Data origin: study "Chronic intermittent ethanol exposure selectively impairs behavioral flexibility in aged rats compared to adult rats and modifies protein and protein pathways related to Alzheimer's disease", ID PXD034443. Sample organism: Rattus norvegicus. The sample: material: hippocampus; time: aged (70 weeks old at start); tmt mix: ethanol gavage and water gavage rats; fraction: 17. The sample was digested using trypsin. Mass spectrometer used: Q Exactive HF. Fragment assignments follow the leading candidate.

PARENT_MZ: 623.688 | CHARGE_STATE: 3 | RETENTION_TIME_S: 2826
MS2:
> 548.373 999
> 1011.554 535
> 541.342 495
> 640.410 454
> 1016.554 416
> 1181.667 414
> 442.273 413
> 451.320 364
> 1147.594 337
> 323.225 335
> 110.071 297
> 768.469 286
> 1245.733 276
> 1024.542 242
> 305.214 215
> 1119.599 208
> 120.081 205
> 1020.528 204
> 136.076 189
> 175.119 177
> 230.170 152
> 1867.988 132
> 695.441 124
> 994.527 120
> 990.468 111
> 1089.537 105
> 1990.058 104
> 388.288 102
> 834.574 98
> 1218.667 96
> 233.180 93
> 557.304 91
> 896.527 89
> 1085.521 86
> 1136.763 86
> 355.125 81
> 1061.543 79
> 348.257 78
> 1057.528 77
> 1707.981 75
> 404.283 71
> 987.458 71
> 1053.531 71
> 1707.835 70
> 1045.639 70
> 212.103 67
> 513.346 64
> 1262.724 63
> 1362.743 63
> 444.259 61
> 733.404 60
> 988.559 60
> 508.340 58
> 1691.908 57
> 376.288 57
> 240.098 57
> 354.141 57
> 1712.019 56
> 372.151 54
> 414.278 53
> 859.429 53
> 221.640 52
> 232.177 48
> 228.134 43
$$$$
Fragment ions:
110.071 → Imm-H
120.081 → Imm-F
136.076 → Imm-Y
221.640 → b1^2
228.134 → int VQ
305.214 → intact tag
372.151 → int QQD
414.278 → a1
442.273 → b1
451.320 → y1
513.346 → a2
541.342 → b2
548.373 → y2
640.410 → b3
695.441 → y3
768.469 → b4
896.527 → b5
994.527 → b6-17
1011.554 → b6
Leading candidate: [TMTpro]-HVVQQDYFPK[TMTpro] - 0.99
Mods: a TMTpro tag on the N-terminus and a TMTpro tag on K10 | Theoretical neutral mass: 1868.0442 Da | Bonds covered: 9 of 9 | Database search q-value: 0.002 | Protein: Ran GTPase-activating protein 1 (Rangap1, A0A0G2K5R3) | Position in protein: 591-600 | Protein's organism: Rattus norvegicus | Neutral mass: 1868.042 Da | Specificity: one end was not made by the enzyme